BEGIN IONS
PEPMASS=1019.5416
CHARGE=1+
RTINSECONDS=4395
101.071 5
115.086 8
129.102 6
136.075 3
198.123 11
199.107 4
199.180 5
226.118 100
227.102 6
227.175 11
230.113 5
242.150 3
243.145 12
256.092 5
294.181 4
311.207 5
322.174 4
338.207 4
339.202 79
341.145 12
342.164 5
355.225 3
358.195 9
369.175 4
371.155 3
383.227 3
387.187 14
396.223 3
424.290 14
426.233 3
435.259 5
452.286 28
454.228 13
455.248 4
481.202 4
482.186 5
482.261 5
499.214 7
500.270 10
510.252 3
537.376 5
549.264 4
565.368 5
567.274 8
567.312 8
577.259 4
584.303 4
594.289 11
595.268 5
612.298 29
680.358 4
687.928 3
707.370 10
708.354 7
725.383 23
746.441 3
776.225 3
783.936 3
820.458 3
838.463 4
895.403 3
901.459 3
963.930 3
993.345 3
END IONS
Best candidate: GTDPQLLLY
Conf.: firm, 99%
Also possible: none close
Modified residues: none
Matched intensity: 21%
Bond coverage: 6 of 8
Source protein: Chondroitin sulfate proteoglycan 4 (CSPG4, Q6UVK1)
Protein positions: 1612-1620
Species: Homo sapiens
Order not fixed by the main ion series: G1-D3
Fragment matches: y6 (746.441); b4 (371.155); b5 (499.214); b6 (612.298); b7 (725.383); b8 (838.463); b5-18 (481.202); b5-17 (482.186); b6-18 (594.289); b6-17 (595.268); b7-18 (707.370); b7-17 (708.354); b8-18 (820.458); a6 (584.303); Q immonium (101.071); Y immonium (136.075)

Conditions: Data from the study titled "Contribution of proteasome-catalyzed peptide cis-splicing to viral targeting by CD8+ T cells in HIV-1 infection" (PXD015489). Sample species: Homo sapiens. Sample conditions: strain: C8166; material: T cell line cells; treatment: uninfected; extract: HLA class I-bound peptides (W6/32 immunoprecipitation). No protease was added before measurement. Measurements were performed with Orbitrap Fusion Lumos as the instrument.